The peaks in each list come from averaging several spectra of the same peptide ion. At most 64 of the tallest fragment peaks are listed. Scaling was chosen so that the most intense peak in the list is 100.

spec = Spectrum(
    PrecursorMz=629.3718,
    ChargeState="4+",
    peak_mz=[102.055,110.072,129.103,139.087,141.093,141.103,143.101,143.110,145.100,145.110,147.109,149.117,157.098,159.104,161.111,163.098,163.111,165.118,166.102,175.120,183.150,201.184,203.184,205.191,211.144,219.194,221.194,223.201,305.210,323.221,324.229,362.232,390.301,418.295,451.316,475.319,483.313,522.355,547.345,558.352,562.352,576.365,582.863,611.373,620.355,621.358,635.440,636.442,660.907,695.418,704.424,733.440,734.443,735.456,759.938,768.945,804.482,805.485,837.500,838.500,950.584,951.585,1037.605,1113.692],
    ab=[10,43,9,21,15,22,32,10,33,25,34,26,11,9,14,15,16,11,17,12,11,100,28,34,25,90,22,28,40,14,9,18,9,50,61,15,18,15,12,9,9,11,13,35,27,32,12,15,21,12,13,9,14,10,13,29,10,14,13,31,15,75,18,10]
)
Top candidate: (itraq8)-K(itraq8)LDQAGVSELATNQK(itraq8)
Probability correct: 99%
Modified residues: an iTRAQ 8-plex tag on the N-terminus, an iTRAQ 8-plex tag on K1 and an iTRAQ 8-plex tag on K15
Monoisotopic mass: 2513.4581 Da
Matched intensity: 20%
Bonds covered: 8 of 14
Source protein: tRNA (guanine-N(1)-)-methyltransferase (trmD, P0A873)
Residues: 93-107
Organism: Escherichia coli
Explained peaks:
102.055 → imm(E)
305.210 → whole tag
451.316 → y1
483.313 → b3++
547.345 → b4++
562.352 → y2-NH3
582.863 → b5++
611.373 → b6++
660.907 → b7++
695.418 → b8-H2O++
704.424 → b8++
759.938 → b9-H2O++
768.945 → b9++

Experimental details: The sample material stems from Escherichia coli. Peptide fragmentation: HCD.